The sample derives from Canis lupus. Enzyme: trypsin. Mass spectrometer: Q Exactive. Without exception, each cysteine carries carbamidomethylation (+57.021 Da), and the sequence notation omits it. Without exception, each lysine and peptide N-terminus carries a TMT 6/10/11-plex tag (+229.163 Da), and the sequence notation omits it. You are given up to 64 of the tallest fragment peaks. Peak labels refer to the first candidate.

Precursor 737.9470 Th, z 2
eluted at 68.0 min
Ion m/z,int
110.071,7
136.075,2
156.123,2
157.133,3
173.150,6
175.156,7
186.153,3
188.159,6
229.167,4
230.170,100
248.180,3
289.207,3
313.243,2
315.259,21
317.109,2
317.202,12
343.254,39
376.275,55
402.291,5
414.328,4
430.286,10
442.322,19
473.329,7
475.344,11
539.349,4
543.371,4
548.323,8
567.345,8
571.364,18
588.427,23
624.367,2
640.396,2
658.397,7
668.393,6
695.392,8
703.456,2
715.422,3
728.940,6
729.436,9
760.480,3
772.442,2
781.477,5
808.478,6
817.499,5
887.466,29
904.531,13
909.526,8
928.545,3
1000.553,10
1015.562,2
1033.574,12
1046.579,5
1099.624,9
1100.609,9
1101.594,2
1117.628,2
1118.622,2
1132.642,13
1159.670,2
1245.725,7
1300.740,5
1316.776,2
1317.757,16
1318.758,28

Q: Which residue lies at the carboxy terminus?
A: Lysine (K)

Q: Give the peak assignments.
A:
376.28 → y1
475.34 → y2
588.43 → y3
703.46 → y4
760.48 → y5
817.50 → y6
904.53 → y7
1033.57 → y8
1132.64 → y9
343.25 → b1
442.32 → b2
571.36 → b3
658.40 → b4
715.42 → b5
772.44 → b6
887.47 → b7
1000.55 → b8
1099.62 → b9
1015.56 → y8-H2O
315.26 → a1
414.33 → a2
543.37 → a3
728.94 → prec-H2O++
729.44 → prec-NH3++
317.11 → int SGGD
230.17 → intact tag

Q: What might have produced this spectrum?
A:
- LVESGGDLVK, near certain, 99%

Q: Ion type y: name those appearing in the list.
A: y1, y2, y3, y4, y5, y6, y7, y8 and y9.

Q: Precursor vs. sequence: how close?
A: m/z calculated: 737.9477. Resulting error: -0.9 ppm.

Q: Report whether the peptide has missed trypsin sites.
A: None.

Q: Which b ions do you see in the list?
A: b1, b2, b3, b4, b5, b6, b7, b8 and b9.